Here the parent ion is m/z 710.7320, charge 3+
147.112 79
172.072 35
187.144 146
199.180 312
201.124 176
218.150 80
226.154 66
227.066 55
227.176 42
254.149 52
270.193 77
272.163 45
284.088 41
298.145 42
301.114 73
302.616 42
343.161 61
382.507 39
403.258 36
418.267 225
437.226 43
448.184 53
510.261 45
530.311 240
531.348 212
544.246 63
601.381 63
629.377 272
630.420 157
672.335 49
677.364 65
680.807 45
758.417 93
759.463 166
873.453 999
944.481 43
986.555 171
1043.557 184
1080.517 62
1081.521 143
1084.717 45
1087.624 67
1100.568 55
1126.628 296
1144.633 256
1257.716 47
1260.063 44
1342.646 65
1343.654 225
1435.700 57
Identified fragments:
147.112 y1
218.150 y2
418.267 y4
531.348 y5
630.420 y6
759.463 y7
1087.624 y10
1257.716 y12
270.193 b2
530.311 b4
629.377 b5
758.417 b6
873.453 b7
437.226 b7++
1043.557 b9
201.124 y2-NH3
1126.628 y11-H2O
677.364 b12-H2O++
601.381 a5
343.161 int NEV
Top candidate: RIPYVEDIGTINEVISLAK
Posterior probability: 0.99
Competing matches: none
Mods: none | Chemical formula: C96H160N24O30 | Error: +0.4 ppm | Backbone bonds with an ion: 12 of 18 | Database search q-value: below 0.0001 | Neutral mass: 2129.174 Da

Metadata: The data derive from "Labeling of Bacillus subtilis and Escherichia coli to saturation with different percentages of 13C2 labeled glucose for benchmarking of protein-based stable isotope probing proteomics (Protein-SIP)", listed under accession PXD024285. Organisms in this study: Escherichia coli and Bacillus subtilis subsp. subtilis 6051-HGW. Conditions of this sample: strain: ATCC 6051; material: cells; medium: Bacillus minimal medium with glucose; treatment: glucose-2-13C labeling; dose: 0% 13C2 glucose (natural abundance). Digestion protease: trypsin. Acquired on Q Exactive Plus with HCD.